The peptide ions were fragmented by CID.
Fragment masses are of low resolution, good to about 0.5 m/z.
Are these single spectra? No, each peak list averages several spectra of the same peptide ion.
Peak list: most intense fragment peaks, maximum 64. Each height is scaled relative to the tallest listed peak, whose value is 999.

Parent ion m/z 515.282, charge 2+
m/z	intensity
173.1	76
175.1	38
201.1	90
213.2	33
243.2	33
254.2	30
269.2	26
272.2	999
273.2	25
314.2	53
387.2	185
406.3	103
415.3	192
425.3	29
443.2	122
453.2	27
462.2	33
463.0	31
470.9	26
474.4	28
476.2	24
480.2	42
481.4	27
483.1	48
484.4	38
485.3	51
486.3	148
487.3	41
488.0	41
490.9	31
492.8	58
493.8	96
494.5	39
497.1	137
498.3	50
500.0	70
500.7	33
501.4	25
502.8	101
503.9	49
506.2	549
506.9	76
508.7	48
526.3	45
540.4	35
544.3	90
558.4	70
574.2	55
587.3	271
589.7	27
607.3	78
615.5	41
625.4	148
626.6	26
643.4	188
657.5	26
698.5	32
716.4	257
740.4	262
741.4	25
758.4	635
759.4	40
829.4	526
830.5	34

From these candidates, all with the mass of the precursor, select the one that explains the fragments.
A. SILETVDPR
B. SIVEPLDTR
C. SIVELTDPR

A, SILETVDPR. Looking at matched b and y ions, we get 15 for A, 6 for B and 9 for C.

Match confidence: high
Assigned peaks: 173.1 = a2, 175.1 = y1, 201.1 = b2, 254.2 = y2-H2O, 272.2 = y2, 314.2 = b3, 387.2 = y3, 406.3 = y7-H2O(2+), 415.3 = y7(2+) or a4, 425.3 = b4-H2O, 443.2 = b4, 486.3 = y4, 487.3 = y4 iso1, 506.2 = p-H2O(2+), 526.3 = b5-H2O, 544.3 = b5, 587.3 = y5, 625.4 = b6-H2O, 626.6 = b6-H2O iso1, 643.4 = b6, 716.4 = y6, 740.4 = b7-H2O, 741.4 = b7-H2O iso1, 758.4 = b7, 759.4 = b7 iso1, 829.4 = y7, 830.5 = y7 iso1